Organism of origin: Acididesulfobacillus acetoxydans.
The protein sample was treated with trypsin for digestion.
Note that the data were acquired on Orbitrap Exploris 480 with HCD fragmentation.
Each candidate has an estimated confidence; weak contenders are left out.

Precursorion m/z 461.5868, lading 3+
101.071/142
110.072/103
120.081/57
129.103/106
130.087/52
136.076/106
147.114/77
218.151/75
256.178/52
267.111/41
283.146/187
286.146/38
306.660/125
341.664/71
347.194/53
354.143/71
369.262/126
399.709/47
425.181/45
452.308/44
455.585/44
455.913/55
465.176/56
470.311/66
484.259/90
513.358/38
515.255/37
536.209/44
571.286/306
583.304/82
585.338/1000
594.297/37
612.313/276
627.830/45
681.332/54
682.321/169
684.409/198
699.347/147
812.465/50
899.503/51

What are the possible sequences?
RVITDVQSHEAK
Assignment confidence: secure

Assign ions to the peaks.
  101.071 immonium Q
  110.072 immonium H
  120.081 b2-NH3^2+
  129.103 y1-H2O
  130.087 y1-NH3
  147.114 y1
  218.151 y2
  256.178 b2
  267.111 internal-HE
  286.146 y5^2+
  341.664 y6-NH3^2+
  347.194 y3
  354.143 internal-SHE
  369.262 b3
  399.709 y7^2+
  425.181 internal-SHEA
  455.585 parent-H2O^3+
  455.913 parent-NH3^3+
  470.311 b4
  484.259 y4
  571.286 y5
  583.304 b10^2+
  585.338 b5
  681.332 y6-H2O
  682.321 y6-NH3
  684.409 b6
  699.347 y6
  812.465 b7
  899.503 b8

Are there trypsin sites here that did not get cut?
1, on the C-terminal side of R1.